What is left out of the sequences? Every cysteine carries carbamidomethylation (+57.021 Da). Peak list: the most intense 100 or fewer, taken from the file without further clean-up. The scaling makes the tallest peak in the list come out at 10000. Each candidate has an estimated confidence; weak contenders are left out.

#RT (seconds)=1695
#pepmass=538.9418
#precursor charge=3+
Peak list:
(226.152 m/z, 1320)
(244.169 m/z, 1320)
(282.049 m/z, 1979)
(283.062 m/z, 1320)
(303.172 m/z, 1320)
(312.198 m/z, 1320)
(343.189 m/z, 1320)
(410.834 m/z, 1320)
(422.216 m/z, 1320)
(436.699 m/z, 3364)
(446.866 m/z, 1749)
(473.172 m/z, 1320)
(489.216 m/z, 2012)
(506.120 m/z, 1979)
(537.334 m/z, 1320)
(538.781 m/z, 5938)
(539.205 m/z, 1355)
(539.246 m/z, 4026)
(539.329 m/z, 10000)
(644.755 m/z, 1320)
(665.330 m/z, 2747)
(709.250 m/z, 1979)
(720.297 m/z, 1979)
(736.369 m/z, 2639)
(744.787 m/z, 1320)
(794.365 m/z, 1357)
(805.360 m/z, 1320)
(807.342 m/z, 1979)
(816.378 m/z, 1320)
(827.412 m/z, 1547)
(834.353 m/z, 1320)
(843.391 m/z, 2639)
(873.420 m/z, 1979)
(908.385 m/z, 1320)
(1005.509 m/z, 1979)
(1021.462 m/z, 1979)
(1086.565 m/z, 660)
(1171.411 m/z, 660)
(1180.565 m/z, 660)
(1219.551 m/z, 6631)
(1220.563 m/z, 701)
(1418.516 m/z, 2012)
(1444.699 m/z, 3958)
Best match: AVPKPTITSSCNPDK 0.90
PTMs: only the fixed ones
Elemental formula: C68H115N19O24S
Theoretical neutral mass: 1613.8083 Da
Matched intensity: 23%
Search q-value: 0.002
Observed mass: 1613.804 Da
Marked peaks: 665.330: y12-H2O++, 720.297: y6, 807.342: y7, 908.385: y8, 1021.462: y9, 1219.551: y11, 1220.563: y11 iso1, 1444.699: y13

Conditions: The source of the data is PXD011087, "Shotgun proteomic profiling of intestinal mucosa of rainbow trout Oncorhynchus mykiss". Material from Oncorhynchus mykiss was analysed. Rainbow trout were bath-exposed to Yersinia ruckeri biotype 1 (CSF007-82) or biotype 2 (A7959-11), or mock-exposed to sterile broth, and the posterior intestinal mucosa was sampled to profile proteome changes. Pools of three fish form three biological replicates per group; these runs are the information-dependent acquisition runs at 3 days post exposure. Experimental condition: material: posterior intestinal mucosa; treatment: mock exposure (sterile tryptic soya broth); time: 3 days post exposure; extract: FASP tryptic digest. Proteins were digested with trypsin. MS instrument: TripleTOF 5600.